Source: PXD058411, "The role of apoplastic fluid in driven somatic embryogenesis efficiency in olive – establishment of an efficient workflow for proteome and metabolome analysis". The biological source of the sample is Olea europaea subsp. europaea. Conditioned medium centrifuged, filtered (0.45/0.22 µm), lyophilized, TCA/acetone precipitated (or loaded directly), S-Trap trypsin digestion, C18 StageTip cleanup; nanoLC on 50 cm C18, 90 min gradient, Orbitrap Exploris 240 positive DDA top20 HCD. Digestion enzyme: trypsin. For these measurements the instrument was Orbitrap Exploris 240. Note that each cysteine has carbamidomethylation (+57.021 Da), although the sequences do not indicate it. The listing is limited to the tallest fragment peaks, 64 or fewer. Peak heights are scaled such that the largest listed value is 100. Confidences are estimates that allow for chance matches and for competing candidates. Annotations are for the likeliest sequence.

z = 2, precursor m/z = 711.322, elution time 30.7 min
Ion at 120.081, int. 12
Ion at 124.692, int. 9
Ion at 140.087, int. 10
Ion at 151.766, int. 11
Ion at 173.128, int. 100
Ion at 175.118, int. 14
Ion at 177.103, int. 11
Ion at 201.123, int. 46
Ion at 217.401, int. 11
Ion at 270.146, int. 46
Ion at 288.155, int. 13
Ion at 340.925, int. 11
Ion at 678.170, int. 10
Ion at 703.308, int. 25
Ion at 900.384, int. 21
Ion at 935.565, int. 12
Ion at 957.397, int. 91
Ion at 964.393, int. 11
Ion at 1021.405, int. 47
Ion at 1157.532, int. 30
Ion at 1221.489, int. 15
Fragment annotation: a2 (173.128) | y1 (175.118) | b2 (201.123) | b3-H2O (270.146) | b3 (288.155) | y5 (703.308) | y8-CH4SO (900.384) | y8 (964.393) | y9 (1021.405)
Best match: SLSLGGGM(ox)SDYYR (0.99)
Mods: oxidation on M8; Chemical formula: C60H92N16O22S; Bonds covered: 6 of 12; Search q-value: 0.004; Precursor neutral mass: 1420.629 Da; Specificity: one end was not made by the enzyme; Order not shown by the fragments: S1-L2, G6-M8, S9-Y12